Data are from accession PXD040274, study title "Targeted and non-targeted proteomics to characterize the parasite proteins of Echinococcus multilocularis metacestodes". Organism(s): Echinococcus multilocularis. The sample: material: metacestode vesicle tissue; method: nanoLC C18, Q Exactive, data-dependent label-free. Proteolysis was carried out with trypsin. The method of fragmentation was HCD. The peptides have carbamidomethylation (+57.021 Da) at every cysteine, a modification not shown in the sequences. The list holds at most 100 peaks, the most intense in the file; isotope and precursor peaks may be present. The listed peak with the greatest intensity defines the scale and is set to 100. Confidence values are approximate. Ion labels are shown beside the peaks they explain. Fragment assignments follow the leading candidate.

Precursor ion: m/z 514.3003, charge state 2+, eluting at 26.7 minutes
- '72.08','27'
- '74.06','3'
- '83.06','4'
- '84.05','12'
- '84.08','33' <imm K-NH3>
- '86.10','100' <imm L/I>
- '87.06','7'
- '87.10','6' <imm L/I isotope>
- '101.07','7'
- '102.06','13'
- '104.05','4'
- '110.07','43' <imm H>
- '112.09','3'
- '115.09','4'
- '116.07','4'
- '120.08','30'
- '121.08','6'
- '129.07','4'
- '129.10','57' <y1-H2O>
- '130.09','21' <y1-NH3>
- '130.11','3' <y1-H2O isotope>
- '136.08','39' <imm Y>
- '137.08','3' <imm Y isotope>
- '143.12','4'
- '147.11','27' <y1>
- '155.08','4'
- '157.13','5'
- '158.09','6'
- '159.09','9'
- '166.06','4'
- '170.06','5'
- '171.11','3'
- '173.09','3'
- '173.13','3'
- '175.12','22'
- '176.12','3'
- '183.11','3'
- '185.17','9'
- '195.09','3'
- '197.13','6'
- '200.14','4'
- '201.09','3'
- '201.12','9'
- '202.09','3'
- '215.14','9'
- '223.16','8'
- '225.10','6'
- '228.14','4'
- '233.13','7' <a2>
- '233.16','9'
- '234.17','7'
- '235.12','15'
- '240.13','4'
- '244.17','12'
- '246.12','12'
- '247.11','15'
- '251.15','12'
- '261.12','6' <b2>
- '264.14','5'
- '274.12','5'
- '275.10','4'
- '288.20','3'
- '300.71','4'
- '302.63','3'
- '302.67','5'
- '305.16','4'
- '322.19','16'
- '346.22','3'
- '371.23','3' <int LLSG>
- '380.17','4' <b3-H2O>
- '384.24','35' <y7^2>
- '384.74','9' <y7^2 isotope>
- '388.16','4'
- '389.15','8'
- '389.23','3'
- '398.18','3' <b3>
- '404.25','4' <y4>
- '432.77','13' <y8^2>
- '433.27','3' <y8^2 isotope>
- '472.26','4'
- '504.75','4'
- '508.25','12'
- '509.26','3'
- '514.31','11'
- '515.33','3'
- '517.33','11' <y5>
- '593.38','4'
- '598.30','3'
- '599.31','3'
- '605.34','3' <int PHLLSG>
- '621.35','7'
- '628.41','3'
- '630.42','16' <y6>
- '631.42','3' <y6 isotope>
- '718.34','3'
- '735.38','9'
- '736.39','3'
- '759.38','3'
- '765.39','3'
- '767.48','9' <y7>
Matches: {"YPHLLSGIK": "99%"}
PTMs: none | Formula: C49H78N12O12 | Monoisotopic mass: 1026.5862 Da | Matched intensity: 48% | Protein: Adenosylhomocysteinase (EmuJ_000076900, A0A087VXV3) | Position in protein: 141-149 | Order not fixed by the main ion series: S6-I8